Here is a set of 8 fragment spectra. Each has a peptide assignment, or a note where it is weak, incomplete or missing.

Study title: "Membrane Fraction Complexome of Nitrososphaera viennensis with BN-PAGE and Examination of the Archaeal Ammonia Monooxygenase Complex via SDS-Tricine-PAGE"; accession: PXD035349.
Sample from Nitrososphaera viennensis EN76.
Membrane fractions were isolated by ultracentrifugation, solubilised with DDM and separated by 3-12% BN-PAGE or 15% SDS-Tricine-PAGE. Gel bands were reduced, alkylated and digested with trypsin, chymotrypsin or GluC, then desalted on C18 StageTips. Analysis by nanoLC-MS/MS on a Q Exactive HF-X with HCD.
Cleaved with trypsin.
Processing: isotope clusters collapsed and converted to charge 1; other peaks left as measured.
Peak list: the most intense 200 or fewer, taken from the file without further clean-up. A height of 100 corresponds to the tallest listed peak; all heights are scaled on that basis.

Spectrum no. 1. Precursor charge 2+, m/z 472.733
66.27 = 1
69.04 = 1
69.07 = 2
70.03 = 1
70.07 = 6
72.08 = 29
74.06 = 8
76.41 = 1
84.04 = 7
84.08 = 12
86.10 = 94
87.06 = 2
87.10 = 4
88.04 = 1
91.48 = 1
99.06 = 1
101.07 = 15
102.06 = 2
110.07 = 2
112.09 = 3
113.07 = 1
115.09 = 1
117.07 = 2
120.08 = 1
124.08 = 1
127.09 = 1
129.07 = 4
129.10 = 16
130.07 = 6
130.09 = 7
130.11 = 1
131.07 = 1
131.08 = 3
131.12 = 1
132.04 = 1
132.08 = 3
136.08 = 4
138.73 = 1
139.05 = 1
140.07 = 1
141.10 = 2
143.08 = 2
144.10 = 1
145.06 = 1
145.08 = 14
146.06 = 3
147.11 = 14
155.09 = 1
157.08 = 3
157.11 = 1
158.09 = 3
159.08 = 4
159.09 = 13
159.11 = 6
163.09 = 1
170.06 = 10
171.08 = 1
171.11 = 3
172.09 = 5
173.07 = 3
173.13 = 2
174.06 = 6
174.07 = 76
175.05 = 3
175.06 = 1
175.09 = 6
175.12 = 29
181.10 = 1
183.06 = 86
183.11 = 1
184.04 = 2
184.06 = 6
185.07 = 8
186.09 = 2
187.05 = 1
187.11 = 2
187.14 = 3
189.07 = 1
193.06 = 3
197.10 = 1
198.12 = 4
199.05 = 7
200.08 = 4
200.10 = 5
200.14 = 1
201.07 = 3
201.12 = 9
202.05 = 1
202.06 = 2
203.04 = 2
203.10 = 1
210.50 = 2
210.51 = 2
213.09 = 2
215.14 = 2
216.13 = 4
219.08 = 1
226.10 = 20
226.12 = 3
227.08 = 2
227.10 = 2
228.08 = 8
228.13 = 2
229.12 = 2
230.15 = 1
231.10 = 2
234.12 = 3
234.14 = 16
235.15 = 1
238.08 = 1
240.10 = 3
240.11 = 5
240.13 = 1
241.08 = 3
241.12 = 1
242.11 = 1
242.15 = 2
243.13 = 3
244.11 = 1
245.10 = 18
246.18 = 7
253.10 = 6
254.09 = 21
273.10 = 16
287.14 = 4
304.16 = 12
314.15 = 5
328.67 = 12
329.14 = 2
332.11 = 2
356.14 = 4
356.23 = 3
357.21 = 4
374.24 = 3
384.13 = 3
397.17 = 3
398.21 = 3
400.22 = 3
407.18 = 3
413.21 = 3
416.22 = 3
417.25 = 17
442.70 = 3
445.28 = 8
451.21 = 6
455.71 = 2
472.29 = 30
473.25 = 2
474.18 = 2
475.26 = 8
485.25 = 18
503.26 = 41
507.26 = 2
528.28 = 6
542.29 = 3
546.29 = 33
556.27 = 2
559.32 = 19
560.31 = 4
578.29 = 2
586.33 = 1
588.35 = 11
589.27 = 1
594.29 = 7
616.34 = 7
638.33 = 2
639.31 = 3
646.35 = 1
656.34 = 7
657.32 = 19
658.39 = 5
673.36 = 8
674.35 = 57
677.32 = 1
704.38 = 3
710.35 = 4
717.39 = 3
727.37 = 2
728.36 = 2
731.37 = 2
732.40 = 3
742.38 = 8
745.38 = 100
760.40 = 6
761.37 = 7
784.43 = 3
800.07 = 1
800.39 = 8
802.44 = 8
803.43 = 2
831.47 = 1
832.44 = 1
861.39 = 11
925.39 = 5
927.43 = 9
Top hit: no peptide assigned

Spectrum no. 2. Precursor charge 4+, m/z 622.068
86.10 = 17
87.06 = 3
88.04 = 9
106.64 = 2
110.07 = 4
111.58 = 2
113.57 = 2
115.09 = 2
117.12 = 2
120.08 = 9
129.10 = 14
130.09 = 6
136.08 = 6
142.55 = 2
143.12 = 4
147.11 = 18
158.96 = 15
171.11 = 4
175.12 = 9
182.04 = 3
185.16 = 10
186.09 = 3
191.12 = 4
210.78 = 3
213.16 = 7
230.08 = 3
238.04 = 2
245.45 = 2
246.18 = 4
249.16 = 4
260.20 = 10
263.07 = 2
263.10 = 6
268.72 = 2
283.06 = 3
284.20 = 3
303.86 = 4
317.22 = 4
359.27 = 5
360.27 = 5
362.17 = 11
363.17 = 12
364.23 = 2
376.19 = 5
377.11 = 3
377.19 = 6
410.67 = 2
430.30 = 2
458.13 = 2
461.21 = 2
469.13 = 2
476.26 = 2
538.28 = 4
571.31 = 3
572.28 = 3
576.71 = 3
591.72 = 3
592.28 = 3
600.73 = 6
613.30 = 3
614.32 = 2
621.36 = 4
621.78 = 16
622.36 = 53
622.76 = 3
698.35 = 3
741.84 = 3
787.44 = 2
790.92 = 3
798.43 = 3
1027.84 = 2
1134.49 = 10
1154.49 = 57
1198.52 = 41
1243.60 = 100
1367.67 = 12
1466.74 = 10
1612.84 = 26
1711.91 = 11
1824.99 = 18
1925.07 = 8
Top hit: unknown

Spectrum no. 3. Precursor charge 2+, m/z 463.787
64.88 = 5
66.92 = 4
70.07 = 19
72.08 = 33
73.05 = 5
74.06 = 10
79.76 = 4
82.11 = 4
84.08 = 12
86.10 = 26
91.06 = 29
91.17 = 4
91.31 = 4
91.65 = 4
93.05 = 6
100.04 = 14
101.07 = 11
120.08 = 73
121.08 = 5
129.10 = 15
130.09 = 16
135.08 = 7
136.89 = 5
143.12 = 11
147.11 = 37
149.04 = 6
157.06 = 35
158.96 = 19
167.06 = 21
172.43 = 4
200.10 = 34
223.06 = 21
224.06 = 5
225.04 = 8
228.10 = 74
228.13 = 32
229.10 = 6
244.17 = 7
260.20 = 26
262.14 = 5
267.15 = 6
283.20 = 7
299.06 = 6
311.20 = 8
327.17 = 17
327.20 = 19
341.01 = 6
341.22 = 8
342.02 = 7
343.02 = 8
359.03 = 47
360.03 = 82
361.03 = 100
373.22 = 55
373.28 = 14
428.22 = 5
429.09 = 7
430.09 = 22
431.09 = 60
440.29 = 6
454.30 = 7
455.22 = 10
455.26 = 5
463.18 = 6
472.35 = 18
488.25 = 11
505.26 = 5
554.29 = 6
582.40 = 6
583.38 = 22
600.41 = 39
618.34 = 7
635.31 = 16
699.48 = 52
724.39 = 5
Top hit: unknown

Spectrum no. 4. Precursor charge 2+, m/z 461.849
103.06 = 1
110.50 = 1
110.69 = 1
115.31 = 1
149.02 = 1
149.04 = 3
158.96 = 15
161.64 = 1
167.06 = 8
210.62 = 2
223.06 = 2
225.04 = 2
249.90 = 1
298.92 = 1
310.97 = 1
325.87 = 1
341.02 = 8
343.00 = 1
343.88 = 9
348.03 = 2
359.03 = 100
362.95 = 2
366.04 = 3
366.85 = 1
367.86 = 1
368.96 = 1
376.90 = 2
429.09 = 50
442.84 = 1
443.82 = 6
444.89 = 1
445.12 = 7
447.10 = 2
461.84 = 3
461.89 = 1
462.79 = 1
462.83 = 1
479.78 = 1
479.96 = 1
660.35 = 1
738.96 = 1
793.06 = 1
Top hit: unknown

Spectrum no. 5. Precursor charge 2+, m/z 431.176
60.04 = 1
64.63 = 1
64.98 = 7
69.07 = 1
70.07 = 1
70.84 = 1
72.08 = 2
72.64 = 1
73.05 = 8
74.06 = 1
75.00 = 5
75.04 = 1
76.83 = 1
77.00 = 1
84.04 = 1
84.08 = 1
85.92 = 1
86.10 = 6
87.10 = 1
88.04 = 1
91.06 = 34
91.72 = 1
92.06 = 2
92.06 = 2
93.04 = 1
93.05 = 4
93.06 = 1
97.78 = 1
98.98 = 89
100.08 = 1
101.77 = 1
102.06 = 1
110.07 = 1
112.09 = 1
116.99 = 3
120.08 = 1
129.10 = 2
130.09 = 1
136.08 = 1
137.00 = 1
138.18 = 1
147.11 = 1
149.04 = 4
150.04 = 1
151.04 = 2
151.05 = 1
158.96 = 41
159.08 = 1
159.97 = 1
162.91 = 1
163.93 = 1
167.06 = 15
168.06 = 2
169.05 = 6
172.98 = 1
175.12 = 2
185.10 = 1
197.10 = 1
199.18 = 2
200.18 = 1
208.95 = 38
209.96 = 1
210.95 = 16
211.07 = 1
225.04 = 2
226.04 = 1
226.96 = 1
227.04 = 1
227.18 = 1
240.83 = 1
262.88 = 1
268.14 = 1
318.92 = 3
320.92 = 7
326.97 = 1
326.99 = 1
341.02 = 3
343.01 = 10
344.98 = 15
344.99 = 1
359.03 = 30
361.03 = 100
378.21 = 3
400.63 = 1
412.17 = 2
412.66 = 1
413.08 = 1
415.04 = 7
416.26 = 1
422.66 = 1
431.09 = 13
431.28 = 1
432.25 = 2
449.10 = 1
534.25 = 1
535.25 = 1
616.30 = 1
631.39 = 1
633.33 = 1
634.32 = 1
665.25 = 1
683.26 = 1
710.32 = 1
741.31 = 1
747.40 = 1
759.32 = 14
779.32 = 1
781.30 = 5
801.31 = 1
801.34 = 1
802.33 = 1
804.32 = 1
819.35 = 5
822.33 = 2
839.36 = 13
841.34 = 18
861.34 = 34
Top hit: no reliable match

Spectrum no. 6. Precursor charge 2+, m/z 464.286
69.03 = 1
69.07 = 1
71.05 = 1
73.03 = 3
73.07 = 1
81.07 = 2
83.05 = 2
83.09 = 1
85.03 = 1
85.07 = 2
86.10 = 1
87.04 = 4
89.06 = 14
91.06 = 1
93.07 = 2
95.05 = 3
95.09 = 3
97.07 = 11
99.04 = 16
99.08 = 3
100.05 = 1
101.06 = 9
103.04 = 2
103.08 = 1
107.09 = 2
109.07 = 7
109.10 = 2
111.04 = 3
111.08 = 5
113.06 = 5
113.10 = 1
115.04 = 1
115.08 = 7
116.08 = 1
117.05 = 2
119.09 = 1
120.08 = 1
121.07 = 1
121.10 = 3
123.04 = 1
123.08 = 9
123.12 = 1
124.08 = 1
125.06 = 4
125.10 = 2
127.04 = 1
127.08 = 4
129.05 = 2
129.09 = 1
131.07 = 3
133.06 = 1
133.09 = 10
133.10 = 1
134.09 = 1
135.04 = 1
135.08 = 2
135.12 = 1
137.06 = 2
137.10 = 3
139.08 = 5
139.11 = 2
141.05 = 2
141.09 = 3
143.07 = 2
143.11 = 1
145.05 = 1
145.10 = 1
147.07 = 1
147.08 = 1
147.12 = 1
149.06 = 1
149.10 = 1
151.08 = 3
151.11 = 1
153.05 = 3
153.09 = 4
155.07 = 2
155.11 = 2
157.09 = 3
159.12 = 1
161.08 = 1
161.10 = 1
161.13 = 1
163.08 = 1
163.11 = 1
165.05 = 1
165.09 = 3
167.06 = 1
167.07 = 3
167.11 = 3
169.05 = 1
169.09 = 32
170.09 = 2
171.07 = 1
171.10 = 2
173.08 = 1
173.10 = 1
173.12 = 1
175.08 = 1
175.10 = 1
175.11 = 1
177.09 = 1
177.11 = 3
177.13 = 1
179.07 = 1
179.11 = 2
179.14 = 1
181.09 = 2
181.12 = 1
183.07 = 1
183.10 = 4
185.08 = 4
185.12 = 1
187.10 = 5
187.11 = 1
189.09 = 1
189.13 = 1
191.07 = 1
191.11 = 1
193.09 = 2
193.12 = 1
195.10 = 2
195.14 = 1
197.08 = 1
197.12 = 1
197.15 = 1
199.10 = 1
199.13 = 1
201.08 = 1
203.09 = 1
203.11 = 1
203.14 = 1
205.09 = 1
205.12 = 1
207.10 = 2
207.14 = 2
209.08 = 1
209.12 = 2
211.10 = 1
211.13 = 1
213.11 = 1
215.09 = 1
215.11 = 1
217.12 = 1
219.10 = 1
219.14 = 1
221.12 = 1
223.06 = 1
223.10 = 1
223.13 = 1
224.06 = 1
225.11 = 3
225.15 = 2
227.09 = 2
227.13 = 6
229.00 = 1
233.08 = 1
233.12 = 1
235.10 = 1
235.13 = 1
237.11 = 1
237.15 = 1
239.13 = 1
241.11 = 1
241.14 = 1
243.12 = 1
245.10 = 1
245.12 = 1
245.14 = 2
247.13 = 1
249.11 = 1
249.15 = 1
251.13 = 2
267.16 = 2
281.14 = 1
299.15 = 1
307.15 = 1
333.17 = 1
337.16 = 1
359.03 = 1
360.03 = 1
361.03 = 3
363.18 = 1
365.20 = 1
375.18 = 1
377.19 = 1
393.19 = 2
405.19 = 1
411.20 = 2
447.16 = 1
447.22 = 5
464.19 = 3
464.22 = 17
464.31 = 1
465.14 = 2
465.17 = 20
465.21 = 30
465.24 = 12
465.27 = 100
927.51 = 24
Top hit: unknown

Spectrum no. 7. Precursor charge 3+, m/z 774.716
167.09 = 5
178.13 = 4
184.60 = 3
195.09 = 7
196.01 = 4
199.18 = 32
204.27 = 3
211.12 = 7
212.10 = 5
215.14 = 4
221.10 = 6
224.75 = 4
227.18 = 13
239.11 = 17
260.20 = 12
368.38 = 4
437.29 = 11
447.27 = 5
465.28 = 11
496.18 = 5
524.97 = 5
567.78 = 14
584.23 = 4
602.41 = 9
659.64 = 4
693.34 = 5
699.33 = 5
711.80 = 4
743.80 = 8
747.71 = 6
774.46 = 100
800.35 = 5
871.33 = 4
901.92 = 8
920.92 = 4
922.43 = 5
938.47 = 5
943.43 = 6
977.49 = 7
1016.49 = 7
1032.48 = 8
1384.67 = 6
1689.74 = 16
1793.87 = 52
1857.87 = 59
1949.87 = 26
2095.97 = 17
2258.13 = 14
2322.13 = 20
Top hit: not identified

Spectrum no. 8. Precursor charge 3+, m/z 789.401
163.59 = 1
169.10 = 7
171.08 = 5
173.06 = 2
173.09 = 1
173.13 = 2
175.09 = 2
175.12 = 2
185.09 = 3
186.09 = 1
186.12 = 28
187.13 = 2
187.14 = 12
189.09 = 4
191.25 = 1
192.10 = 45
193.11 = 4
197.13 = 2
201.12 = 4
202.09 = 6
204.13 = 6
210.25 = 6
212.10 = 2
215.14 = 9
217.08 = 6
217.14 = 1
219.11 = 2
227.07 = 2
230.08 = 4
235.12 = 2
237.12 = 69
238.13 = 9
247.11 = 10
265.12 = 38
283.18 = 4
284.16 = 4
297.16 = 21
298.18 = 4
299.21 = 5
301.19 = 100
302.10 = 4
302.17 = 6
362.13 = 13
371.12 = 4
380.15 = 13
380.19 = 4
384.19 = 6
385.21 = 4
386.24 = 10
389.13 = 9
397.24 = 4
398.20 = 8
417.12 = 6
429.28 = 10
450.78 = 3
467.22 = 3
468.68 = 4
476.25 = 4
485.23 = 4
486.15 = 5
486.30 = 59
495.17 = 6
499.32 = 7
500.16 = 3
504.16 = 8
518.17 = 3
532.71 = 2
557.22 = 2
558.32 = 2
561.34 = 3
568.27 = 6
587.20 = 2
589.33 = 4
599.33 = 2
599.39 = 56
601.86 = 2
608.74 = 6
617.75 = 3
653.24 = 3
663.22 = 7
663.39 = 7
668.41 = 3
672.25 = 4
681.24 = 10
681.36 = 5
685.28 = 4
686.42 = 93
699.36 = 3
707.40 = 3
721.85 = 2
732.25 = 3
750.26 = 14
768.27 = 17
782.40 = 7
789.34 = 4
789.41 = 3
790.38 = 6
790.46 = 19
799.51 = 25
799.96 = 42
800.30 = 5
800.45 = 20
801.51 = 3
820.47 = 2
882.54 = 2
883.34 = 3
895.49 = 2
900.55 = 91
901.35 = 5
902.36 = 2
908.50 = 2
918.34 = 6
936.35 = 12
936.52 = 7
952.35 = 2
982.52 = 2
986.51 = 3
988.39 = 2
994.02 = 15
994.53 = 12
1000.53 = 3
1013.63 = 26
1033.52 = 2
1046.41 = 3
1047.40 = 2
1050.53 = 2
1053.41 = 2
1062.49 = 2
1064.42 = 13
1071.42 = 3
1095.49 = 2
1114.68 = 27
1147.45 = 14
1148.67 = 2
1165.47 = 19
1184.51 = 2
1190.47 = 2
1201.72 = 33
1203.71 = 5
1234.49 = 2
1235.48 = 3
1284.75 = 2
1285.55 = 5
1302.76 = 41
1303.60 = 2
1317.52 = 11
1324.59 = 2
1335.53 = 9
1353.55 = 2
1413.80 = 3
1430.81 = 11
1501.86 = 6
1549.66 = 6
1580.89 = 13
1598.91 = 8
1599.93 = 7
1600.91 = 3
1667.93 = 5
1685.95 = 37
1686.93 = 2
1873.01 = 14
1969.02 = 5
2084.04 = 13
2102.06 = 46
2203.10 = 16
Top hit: unknown